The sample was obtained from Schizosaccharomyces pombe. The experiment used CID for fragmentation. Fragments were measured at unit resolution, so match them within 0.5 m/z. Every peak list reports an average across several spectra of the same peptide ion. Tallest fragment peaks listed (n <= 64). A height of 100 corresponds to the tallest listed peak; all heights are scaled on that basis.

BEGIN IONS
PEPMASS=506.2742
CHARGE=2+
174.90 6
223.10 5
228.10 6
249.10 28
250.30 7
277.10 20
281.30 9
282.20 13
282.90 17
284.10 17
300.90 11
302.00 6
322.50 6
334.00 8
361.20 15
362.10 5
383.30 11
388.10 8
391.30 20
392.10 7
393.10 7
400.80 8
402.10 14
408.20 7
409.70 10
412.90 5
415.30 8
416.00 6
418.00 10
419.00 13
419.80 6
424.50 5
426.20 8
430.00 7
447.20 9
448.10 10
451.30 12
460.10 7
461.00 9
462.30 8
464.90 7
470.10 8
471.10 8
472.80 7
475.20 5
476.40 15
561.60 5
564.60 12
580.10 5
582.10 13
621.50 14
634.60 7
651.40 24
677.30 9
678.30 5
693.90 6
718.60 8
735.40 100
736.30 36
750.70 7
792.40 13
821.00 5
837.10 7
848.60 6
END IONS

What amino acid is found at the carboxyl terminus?
R = arginine.

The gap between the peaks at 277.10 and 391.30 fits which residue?
gap=114.20; residue=asparagine (N); residue mass=114.04

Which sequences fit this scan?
{"YLNLFWR": 0.90}

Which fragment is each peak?
a2 (249.10), b2 (277.10), y2 (361.20), y2 isotope (362.10), b3 (391.30), b3 isotope (392.10), y4 (621.50), b5 (651.40), y5 (735.40), y5 isotope (736.30), y6 (848.60)

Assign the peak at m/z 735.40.
The peak at m/z 735.40 comes from y5, that is, the last 5 residues (NLFWR), charge 1+.